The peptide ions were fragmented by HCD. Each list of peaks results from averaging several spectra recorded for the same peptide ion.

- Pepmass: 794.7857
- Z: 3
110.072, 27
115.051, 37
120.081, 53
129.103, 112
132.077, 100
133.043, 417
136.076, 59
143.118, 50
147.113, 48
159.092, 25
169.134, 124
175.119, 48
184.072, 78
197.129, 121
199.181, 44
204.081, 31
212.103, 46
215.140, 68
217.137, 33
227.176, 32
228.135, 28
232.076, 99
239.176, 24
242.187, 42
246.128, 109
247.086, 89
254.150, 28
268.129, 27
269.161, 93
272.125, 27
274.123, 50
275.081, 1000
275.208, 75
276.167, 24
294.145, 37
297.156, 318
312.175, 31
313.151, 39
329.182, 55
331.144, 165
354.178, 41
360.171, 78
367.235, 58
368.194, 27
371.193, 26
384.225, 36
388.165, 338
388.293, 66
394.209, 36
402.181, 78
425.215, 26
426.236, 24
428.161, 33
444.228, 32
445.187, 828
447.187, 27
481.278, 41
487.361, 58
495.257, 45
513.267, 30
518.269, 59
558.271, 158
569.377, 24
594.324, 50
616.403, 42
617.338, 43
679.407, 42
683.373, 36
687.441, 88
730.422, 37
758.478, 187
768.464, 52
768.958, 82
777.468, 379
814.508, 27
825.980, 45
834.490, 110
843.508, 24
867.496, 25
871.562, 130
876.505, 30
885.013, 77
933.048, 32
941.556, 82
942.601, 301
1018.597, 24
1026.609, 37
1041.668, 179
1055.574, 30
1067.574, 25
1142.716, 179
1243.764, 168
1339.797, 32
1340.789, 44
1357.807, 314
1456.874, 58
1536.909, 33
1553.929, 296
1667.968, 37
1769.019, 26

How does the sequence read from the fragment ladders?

The precursor m/z of 794.7857 at charge 3+ translates to a neutral mass of 2381.335 Da.

y series from the C-terminal end, starting value H2O + H+ (19.018):
y1 147.113: +128.095 = K
y2 275.208: +128.095 = K
y3 388.293: +113.085 = L/I
y4 487.361: +99.068 = V
y5 616.403: +129.042 = E
y6 687.441: +71.038 = A
y7 758.478: +71.037 = A
y8 871.562: +113.084 = L/I
y9 942.601: +71.039 = A
y10 1041.668: +99.067 = V
y11 1142.716: +101.048 = T
y12 1243.764: +101.048 = T
y13 1357.807: +114.043 = N
y14 1456.874: +99.067 = V
y15 1553.929: +97.055 = P
y16 1667.968: +114.039 = N
y17 1769.019: +101.051 = T
Gap between the last y ion and the whole peptide (MH+): 613.32 = a gap (residues unknown)

b ladder as read from the N-terminus, with a proton (1.007) as the base:
b 331.144: +330.137 = a gap (residues unknown)
b 388.165: +57.021 = G

Joining the ladders at b 388.165 and y 1769.019: 226.17 = maybe L/I + L/I

Result: <gap 330.137>G<gap 226.17>TNPVNTTVALAAEVLKK, incomplete where a mass is shown. Any L could be I.

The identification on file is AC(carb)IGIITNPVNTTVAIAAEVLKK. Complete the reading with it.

Gap 330.137 -> AC(carb)I (330.136)
Gap 226.17 -> II (226.168)
Total: 2381.335 Da calculated, 2381.335 Da from the precursor.

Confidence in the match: secure
Peaks accounted for: 147.11 = y1; 275.21 = y2; 388.29 = y3; 487.36 = y4; 616.40 = y5; 687.44 = y6; 758.48 = y7; 871.56 = y8; 942.60 = y9; 1041.67 = y10; 1142.72 = y11; 1243.76 = y12; 1357.81 = y13; 679.41 = y13^2; 1456.87 = y14; 1553.93 = y15; 777.47 = y15^2; 1667.97 = y16; 834.49 = y16^2; 1769.02 = y17; 885.01 = y17^2; 941.56 = y18^2; 1026.61 = y20^2; 331.14 = b3; 388.17 = b4; 129.10 = y1-H2O; 1339.80 = y13-H2O; 1340.79 = y13-NH3; 1536.91 = y15-NH3; 768.46 = y15-H2O^2; 768.96 = y15-NH3^2; 825.98 = y16-NH3^2; 876.51 = y17-NH3^2; 933.05 = y18-NH3^2; 360.17 = a4; 169.13 = internal-PV-CO; 197.13 = internal-PV; 199.18 = internal-II-CO; 212.10 = internal-NP; 215.14 = internal-IT; 227.18 = internal-II; 242.19 = internal-LK; 272.13 = internal-AAE; 313.15 = internal-TNP; 329.18 = internal-ITN; 371.19 = internal-AAEV; 425.22 = internal-NPVN; 426.24 = internal-ITNP; 513.27 = internal-PVNTT